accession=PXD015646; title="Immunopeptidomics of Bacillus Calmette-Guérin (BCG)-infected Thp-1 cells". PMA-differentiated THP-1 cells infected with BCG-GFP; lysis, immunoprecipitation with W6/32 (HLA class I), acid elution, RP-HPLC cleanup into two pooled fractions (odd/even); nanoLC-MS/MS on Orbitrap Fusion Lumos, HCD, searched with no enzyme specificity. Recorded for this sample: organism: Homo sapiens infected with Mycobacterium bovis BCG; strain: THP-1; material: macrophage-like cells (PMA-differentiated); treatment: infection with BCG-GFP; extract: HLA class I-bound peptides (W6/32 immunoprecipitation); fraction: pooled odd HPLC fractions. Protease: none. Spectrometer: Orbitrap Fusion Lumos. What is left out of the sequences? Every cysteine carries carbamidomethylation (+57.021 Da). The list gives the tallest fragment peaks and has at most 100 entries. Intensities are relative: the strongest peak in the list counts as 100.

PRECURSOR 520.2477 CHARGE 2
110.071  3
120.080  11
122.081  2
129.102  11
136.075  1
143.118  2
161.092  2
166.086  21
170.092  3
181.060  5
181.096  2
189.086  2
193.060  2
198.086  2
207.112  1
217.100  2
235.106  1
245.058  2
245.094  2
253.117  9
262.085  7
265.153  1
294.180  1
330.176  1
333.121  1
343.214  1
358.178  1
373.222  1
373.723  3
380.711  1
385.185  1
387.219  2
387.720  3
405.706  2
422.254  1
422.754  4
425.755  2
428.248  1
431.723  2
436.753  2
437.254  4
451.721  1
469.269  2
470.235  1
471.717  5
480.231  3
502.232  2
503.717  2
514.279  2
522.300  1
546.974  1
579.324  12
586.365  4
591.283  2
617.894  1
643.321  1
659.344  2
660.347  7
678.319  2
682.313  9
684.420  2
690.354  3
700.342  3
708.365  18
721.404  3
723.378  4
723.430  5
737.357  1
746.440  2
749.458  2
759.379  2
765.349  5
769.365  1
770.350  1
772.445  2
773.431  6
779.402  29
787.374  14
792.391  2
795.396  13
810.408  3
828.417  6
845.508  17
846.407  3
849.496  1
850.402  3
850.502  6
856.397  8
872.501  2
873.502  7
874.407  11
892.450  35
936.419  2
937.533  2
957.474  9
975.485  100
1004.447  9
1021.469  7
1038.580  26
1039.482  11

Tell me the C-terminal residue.
Phenylalanine, F.

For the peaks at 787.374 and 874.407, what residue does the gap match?
For a gap of 87.033, the match is serine (S), with residue mass 87.032.

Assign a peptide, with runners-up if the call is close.
#1 M[Oxidation]PLREGSSF (confidence 0.99)

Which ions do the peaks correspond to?
| m/z | ion |
|---|---|
| 892.450 | y8 |
| 166.086 | y1 |
| 787.374 | b7 |
| 795.396 | y7 |
| 579.324 | b5-CH4SO |
| 1039.482 | prec |
| 120.080 | imm(F) |
| 874.407 | b8 |
| 253.117 | y2 |
| 682.313 | y6 |
| 856.397 | b8-H2O |
| 723.378 | b7-CH4SO |
| 810.408 | b8-CH4SO |
| 846.407 | a8 |
| 700.342 | b6 |
| 181.096 | b2-CH4SO |
| 759.379 | a7 |
| 245.094 | b2 |
| 514.279 | b4 |
| 217.100 | a2 |
| 769.365 | b7-H2O |
| 358.178 | b3 |
| 770.350 | b7-NH3 |
| 235.106 | y2-H2O |
| 643.321 | b5 |
| 385.185 | b7-H2O^2 |
| 294.180 | b3-CH4SO |

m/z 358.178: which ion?
Ion b3 is the peak at m/z 358.178: the first 3 residues (MPL), charge 1+.